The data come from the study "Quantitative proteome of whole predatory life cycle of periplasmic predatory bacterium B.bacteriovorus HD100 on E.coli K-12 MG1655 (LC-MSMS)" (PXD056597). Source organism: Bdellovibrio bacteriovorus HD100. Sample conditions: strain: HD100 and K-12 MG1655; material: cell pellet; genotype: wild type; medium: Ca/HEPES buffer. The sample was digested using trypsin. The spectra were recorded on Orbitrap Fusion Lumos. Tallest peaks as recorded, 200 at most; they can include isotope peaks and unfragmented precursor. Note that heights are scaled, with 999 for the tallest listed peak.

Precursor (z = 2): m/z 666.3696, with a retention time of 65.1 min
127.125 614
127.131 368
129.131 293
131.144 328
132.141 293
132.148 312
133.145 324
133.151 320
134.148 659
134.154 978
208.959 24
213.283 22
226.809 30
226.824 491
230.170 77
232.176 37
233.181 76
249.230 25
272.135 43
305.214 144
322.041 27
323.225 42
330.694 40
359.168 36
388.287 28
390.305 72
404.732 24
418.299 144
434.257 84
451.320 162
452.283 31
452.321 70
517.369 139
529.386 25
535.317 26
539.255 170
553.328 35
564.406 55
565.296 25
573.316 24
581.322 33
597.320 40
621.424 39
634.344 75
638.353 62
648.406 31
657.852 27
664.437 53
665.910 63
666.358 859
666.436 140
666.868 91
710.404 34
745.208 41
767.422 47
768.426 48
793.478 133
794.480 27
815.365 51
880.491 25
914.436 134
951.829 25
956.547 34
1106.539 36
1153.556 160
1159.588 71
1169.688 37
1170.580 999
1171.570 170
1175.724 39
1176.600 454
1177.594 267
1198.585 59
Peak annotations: 539.255 is y(4), 815.365 is y(6), 914.436 is y(7), 418.299 is b(1), 517.369 is b(2), 664.437 is b(3), 793.478 is b(4), 956.547 is b(5), 272.135 is y(2)-NH3, 359.168 is y(3)-NH3, 390.305 is a(1), 657.852 is precursor-NH3^2+, 305.214 is whole tag, 127.125 is tag reporter, 127.131 is tag reporter, 129.131 is tag reporter, 131.144 is tag reporter, 132.141 is tag reporter, 132.148 is tag reporter, 133.145 is tag reporter, 133.151 is tag reporter, 134.148 is tag reporter, 134.154 is tag reporter, 794.480 is b(4) M+1
Interpretation: (tmtpro)-IVFEYSNR
Estimated confidence: very strong
Modifications: a TMTpro tag on the N-terminus
Molecular formula: C55[13C]7H95N13[15N]2O17
Precursor error: +3.0 ppm
Bonds covered: 5 of 7
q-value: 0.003
From protein: phosphoribosylaminoimidazolesuccinocarboxamide synthase (Bd3007, Q6MIY7)
Location: 19-26
Species: Bdellovibrio bacteriovorus